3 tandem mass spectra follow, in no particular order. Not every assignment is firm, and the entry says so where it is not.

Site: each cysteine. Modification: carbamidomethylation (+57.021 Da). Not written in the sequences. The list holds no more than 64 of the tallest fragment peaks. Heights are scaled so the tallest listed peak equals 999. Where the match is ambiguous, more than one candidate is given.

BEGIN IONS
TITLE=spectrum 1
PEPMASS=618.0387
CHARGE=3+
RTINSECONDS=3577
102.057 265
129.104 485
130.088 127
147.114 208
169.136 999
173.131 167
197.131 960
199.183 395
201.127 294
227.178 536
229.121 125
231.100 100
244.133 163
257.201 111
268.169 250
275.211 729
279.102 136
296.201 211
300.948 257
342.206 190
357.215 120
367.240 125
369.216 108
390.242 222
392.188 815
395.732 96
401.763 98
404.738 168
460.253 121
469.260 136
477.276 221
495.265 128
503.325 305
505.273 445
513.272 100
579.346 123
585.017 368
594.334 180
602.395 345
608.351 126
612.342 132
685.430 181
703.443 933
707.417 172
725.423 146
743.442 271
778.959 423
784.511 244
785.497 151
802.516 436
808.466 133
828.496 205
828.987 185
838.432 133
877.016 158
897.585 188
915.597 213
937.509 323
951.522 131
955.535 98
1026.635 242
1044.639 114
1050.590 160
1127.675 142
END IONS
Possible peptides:
- VPVATGSLT(-h2o)ELVTVLDKK | 75%
- VPVATGSLTE(-h2o)LVTVLDKK | 10%
Observed mass: 1851.094 Da
Ions assigned for the first candidate: y1 147.114; y2 275.211; y3 390.242; y4 503.325; y5 602.395; y6 703.443; y7 802.516; y7^2 401.763; y8 915.597; y9 1044.639; y10 1127.675; y14^2 743.442; y15^2 778.959; y16^2 828.496; y17^2 877.016; y17^3 585.017; b2 197.131; b3 296.201; b4 367.240; b7 612.342; b8 725.423; b9 808.466; b10 937.509; b11 1050.590; y1-H2O 129.104; y1-NH3 130.088; y2-H2O 257.201; y6-H2O 685.430; y7-H2O 784.511; y7-NH3 785.497; y8-H2O 897.585; y9-H2O 1026.635; b7-H2O 594.334; b8-H2O 707.417; a2 169.136; int. SL-CO 173.131; int. SL 201.127; int. LD 229.121; int. DK 244.133; int. PVA 268.169; int. ELV 342.206; int. LDK 357.215; int. PVAT 369.216; int. PVATGS 513.272; immonium E 102.057

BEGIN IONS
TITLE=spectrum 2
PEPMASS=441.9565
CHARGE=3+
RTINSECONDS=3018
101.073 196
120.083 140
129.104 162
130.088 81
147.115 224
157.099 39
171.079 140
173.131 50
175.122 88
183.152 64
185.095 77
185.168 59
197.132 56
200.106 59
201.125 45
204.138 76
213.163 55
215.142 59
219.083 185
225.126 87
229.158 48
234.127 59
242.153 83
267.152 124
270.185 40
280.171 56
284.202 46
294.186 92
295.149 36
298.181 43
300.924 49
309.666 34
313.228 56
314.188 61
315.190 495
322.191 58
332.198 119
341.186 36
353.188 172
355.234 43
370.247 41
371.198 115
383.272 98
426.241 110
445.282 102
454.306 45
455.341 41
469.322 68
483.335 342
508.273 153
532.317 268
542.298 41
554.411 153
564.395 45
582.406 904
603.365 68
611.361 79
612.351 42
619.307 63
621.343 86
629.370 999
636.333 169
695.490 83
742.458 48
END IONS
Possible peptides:
- KAIGLVLPSLQGK | 99%
PTMs: none | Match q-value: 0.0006 | Observed mass: 1322.848 Da | Peptide ends: one end was not made by the enzyme
Ions assigned: y1 147.115; y2 204.138; y3 332.198; y4 445.282; y5 532.317; y6 629.370; y6^2 315.190; y7 742.458; b3 313.228; b4 370.247; b5 483.335; b6 582.406; b7 695.490; y1-H2O 129.104; y1-NH3 130.088; y3-H2O 314.188; y6-H2O 611.361; b6-H2O 564.395; a5 455.341; a6 554.411; int. PS-CO 157.099; int. SL-CO 173.131; int. PS 185.095; int. LV-CO 185.168; int. SL 201.125; int. LV 213.163; int. LQ 242.153; int. GLV 270.185; int. LPS-H2O 280.171; int. IGL 284.202; int. LPS 298.181; int. IGLV 383.272; int. PSLQ 426.241; immonium Q 101.073

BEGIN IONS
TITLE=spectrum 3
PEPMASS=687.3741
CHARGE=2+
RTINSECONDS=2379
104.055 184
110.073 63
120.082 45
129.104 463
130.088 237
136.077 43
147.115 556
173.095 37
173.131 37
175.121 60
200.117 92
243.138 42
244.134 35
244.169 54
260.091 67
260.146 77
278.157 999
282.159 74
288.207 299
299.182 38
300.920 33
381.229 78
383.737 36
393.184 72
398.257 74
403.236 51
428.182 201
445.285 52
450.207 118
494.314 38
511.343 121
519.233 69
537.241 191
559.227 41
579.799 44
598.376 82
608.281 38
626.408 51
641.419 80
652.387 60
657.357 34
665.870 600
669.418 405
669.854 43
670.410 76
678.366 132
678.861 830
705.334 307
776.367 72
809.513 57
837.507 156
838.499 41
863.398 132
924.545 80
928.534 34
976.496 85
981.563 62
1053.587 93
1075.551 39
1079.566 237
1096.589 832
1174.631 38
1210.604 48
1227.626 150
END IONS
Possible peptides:
- (carb)-RVVISAPASGDMK | 85%
PTMs: carbamylation on the N-terminus | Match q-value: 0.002 | Observed mass: 1372.734 Da
Ions assigned: y1 147.115; y2 278.157; y3 393.184; y4 450.207; y5 537.241; y6 608.281; y7 705.334; y8 776.367; y9 863.398; y10 976.496; y11 1075.551; y12 1174.631; b1 200.117; b3 398.257; b4 511.343; b5 598.376; b6 669.418; b7^2 383.737; b8 837.507; b9 924.545; b10 981.563; b11 1096.589; b12 1227.626; y1-H2O 129.104; y1-NH3 130.088; y2-H2O 260.146; y5-H2O 519.233; b2-NH3 282.159; b3-NH3 381.229; b4-NH3 494.314; b6-NH3 652.387; b11-NH3 1079.566; b12-NH3 1210.604; a6 641.419; a8 809.513; p-H2O^2 678.366; p-NH3^2 678.861; int. SGD 260.091; int. PASGD 428.182; int. PASGDM 559.227; immonium M 104.055

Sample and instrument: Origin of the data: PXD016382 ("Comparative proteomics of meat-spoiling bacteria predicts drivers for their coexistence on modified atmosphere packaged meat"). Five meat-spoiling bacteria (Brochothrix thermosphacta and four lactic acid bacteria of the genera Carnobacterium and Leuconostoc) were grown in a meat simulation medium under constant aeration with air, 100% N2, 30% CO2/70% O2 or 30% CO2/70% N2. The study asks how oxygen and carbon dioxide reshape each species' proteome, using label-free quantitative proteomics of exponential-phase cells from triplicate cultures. Digestion protease: trypsin. Setup: Q Exactive HF-X, HCD.